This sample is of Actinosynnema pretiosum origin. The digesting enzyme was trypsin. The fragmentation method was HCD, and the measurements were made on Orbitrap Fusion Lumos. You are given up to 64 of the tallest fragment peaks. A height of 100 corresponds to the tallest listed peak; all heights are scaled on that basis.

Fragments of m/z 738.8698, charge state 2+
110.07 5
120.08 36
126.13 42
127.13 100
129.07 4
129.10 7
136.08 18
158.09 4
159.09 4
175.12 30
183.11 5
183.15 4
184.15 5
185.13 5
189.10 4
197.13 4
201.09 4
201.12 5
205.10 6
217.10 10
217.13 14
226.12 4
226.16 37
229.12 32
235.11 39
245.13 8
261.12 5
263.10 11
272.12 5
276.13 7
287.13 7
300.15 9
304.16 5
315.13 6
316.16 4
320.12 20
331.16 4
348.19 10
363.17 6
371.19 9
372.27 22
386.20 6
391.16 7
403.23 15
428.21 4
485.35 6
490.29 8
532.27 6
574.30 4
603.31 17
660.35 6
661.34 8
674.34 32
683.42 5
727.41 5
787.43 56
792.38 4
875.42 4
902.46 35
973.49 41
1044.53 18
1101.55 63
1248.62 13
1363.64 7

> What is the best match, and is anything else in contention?
LDFGAADLAAEVER
Confidence: near certain

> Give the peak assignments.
{"y(1)": 175.12, "y(2)": 304.16, "y(3)": 403.23, "y(4)": 532.27, "y(5)": 603.31, "y(6)": 674.34, "y(7)": 787.43, "y(8)": 902.46, "y(9)": 973.49, "y(10)": 1044.53, "y(11)": 1101.55, "y(12)": 1248.62, "y(13)": 1363.64, "b(2)": 229.12, "y(1)-NH3": 158.09, "y(2)-NH3": 287.13, "y(3)-NH3": 386.20, "a(2)": 201.12, "a(3)": 348.19, "internal GA": 129.07, "internal LA": 185.13, "internal AE": 201.09, "internal FG": 205.10, "internal DF-CO": 235.11, "internal DF": 263.10, "internal AAE": 272.12, "internal FGA": 276.13, "internal ADL": 300.15, "internal GAAD": 315.13, "internal DFG": 320.12, "internal AADL": 371.19, "internal DFGA": 391.16, "imm. F": 120.08}

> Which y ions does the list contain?
y1, y2, y3, y4, y5, y6, y7, y8, y9, y10, y11, y12 and y13.